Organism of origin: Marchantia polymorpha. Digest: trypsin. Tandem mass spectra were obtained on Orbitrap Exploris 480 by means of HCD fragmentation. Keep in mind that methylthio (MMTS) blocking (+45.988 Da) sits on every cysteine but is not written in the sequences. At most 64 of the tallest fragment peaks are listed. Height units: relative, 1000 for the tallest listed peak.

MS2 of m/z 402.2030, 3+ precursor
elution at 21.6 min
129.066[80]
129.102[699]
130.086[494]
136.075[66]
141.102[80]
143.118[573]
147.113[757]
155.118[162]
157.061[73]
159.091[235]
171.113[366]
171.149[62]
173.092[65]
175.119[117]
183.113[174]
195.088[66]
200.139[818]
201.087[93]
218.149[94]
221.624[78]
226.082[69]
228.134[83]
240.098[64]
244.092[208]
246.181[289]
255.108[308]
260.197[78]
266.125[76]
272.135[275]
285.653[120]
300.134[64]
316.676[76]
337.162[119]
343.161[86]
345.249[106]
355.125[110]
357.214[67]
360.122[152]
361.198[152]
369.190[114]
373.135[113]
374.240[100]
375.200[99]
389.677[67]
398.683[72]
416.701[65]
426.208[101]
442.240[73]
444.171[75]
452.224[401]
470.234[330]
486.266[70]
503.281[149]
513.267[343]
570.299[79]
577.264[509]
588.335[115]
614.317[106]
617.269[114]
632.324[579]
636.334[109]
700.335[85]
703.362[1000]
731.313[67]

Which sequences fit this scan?
1) DRPTM[Oxidation]NEVVK - almost certain

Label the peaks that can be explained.
129.102 (y1-H2O); 130.086 (y1-NH3); 147.113 (y1); 246.181 (y2); 255.108 (b2-NH3); 272.135 (b2); 300.134 (b5-H2O 2+); 343.161 (int(NEV)); 345.249 (y3); 369.190 (b3); 442.240 (a4); 452.224 (b4-H2O); 470.234 (b4); 588.335 (y5); 617.269 (b5); 731.313 (b6)

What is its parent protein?
non-specific serine/threonine protein kinase (AXG93_1626s1030, A0A176WAC8), residues 939 to 948.

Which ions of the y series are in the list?
y1, y2, y3 and y5.